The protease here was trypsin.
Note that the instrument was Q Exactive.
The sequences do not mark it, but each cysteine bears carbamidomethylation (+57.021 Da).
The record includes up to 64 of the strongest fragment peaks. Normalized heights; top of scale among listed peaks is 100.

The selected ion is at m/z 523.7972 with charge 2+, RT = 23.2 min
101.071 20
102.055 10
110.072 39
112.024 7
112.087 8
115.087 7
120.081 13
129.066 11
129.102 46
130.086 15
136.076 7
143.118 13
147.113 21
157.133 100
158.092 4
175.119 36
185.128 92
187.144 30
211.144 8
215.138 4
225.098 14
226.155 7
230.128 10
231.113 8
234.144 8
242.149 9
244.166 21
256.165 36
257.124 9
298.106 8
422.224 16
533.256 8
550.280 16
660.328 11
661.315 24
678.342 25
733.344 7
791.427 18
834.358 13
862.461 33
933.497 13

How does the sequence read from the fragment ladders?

From precursor m/z 523.7972 and charge 2+, the neutral mass comes to 1045.580 Da.

The y series is read from the C-terminus and starts from water plus a proton (19.018):
y1 147.113: +128.095 = K
y2 234.144: +87.031 = S
y4 422.224: +188.080 = possibly G + M, or S + T
y5 550.280: +128.056 = Q
y6 678.342: +128.062 = Q
y7 791.427: +113.085 = L/I
y8 862.461: +71.034 = A
y9 933.497: +71.036 = A
Spacing between the final y ion and MH+: 113.09 = L/I

Series: b; read from: N-terminus; start: a proton (1.007):
b2 185.128: +184.121 = possibly A + L/I
b3 256.165: +71.037 = A

Result: LAALQQ<gap 188.080>SK, incomplete where a mass is shown. L is written for L/I.

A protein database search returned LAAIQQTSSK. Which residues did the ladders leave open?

TS weighs 188.080, for the gap of 188.080.
Its calculated mass is 1045.577 Da, and the precursor gives 1045.580.

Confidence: high
Peak labels: 101.071 [immonium Q], 129.102 [y1-H2O], 130.086 [y1-NH3], 147.113 [y1], 157.133 [a2], 185.128 [b2], 234.144 [y2], 242.149 [int(IQ)], 256.165 [b3], 257.124 [int(QQ)], 422.224 [y4], 533.256 [y5-NH3], 550.280 [y5], 660.328 [y6-H2O], 661.315 [y6-NH3], 678.342 [y6], 791.427 [y7], 862.461 [y8], 933.497 [y9]